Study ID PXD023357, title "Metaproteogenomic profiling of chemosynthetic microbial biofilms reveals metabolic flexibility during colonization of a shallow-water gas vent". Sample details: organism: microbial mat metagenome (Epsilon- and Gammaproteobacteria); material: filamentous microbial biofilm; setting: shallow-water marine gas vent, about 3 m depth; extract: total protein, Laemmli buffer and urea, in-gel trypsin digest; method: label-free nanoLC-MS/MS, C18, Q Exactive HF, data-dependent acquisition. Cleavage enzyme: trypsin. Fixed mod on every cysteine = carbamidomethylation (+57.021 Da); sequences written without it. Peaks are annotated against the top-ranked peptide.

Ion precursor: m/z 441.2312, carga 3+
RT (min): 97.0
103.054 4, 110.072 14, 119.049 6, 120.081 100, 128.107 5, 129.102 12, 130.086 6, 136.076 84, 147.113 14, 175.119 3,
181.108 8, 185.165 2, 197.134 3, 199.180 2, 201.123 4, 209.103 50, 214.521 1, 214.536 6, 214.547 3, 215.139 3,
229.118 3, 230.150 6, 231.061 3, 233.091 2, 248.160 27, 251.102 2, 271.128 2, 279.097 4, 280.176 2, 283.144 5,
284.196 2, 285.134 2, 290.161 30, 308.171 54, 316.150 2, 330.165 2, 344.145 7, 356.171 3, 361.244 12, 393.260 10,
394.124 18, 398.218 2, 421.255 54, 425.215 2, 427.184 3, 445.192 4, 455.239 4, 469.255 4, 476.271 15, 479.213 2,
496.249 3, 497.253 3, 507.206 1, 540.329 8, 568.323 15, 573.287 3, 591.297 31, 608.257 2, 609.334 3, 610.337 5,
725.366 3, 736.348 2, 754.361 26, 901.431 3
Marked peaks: y(1) +K at 147.113, y(2) +T at 248.160, y(3) +L at 361.244, y(4) +D at 476.271, y(5) +D at 591.297, y(6) +Y at 754.361, y(7) +F at 901.431, b(2) +HA at 209.103, b(3) +V at 308.171, b(4) +I at 421.255, b(5) +F at 568.323, y(1)-H2O at 129.102, y(1)-NH3 at 130.086, y(2)-H2O at 230.150, y(5)-H2O at 573.287, y(6)-H2O at 736.348, b(3)-H2O at 290.161, a(2) at 181.108, a(3) at 280.176, a(4) at 393.260, a(5) at 540.329, int(DL-CO) at 201.123, int(LT) at 215.139, int(DL) at 229.118, int(DD) at 231.061, int(YD-CO) at 251.102, int(YD) at 279.097, int(AVI) at 284.196, int(DLT) at 330.165, int(DDL) at 344.145, int(YDD) at 394.124, int(DDLT) at 445.192, int(YDDL) at 507.206, immonium H at 110.072, immonium F at 120.081, immonium Y at 136.076
Assignment: HAVIFYDDLTK
Estimated probability: 0.99
Molecular formula: C62H92N14O18
Calculated monoisotopic mass: 1320.6714 Da
Error: +0.3 ppm
Intensity explained: 88%
Cleavages seen: 9 of 10
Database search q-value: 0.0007
Measured neutral mass: 1320.672 Da
Stretches of unproven order: H1-A2